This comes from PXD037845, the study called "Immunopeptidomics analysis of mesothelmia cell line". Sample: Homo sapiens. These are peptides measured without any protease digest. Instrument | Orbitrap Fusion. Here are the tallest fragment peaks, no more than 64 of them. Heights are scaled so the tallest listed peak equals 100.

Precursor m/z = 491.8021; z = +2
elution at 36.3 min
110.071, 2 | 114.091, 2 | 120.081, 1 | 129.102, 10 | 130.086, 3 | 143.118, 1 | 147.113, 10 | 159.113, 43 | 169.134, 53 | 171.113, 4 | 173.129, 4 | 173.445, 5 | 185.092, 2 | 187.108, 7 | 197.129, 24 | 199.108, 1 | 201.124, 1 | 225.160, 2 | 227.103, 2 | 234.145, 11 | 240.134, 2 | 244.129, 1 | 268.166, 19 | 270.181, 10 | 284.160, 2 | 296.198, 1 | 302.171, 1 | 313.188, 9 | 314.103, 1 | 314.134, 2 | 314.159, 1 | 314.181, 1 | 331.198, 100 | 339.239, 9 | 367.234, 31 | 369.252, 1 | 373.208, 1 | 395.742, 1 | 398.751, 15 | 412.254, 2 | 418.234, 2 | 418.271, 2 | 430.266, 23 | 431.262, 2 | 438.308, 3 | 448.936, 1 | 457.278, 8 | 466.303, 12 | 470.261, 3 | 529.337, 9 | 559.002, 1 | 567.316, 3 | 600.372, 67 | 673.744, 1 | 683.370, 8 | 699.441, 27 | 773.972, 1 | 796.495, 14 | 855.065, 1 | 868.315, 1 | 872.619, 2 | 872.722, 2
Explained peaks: y1-H2O 129.10, y1-NH3 130.09, internal VA-CO 143.12, y1 147.11, a2 159.11, internal VP-CO 169.13, internal VA 171.11, internal PS 185.09, b2 187.11, internal VP 197.13, y2 234.15, internal PVA 268.17, internal VAV 270.18, b3 284.16, internal VPV 296.20, y3-H2O 313.19, y3 331.20, internal VPVA 367.23, internal VAVV 369.25, y8^2 398.75, y4-H2O 412.25, y4 430.27, internal PVAVV 466.30, y5 529.34, y6 600.37, y7 699.44, y8 796.50
Peptide call: SVPVAVVPSK
Reliability: confident, 99%
Not ruled out: nothing close
Molecular formula: C45H79N11O13
Calculated mass: 981.5859 Da
Mass error: +3.8 ppm
Share of listed intensity explained: 86%
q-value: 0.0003
From protein: Guided entry of tail-anchored proteins factor 1 (GET1, O00258)
Location: 125-134
Organism: Homo sapiens
Precursor neutral mass: 981.590 Da